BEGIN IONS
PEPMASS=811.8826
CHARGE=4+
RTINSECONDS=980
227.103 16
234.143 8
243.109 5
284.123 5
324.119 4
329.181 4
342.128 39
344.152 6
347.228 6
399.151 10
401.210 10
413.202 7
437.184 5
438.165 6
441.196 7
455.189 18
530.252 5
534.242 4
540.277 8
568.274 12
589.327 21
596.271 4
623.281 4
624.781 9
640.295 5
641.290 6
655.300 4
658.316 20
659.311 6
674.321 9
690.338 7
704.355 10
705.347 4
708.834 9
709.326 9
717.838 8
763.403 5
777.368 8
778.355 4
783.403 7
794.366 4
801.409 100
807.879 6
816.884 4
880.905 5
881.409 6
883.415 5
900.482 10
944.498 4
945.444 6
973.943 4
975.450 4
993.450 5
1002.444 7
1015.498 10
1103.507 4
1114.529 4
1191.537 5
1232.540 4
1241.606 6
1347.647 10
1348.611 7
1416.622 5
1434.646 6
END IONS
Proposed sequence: KAEGGSQPGAGGGHGVSPTQEGGPEDVPDGGQISK
Confidence in the match: high
Alternative assignments: none
Modified residues: none; Formula: C133H210N42O53; Precursor mass error: -0.5 ppm; Explained intensity: 82%; Bond coverage: 20 of 34; Observed mass: 3243.501 Da; Stretches of unproven order: K1-E3, G4-S6, P8-A10, G11-H14, P18-T19, P24-E25, G30-Q32, S34-K35
Interpreted peaks:
y8 801.409
PED internal 342.128
y6 589.327
b7 658.316
PDGGQ internal 455.189
PE internal 227.103
PDGGQI internal 568.274
y10 1015.498
y8++ 401.210
y9 900.482
b16 1347.647
y7 704.355
GPED internal 399.151
b15++ 624.781
b17-H2O++ 708.834
b16++ 674.321
b17-NH3++ 709.326
b17++ 717.838
y2 234.143
PEDV internal 441.196
b30-NH3++ 1348.611
y8-H2O 783.403
b23++ 1002.444
y12 1241.606
b19-H2O++ 807.879
b7-NH3 641.290
b17 1434.646
y3 347.228
b20++ isotope 881.409
b21++ 945.444
b6 530.252
GPE internal 284.123
b7-H2O 640.295
GGQ internal 243.109
b10 883.415
b23-H2O++ 993.450
b14 1191.537
b20++ 880.905
b14++ 596.271
PED-H2O internal 324.119
b19++ 816.884
b22++ 973.943
b3 329.181
b9-H2O 794.366

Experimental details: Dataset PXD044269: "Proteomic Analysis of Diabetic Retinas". Sample species: Mus musculus. The sample: strain: C57BL/6J; material: retina; extract: global proteome (no glycan enrichment). Digested with trypsin. MS instrument: LTQ Orbitrap Velos | fragmentation: HCD.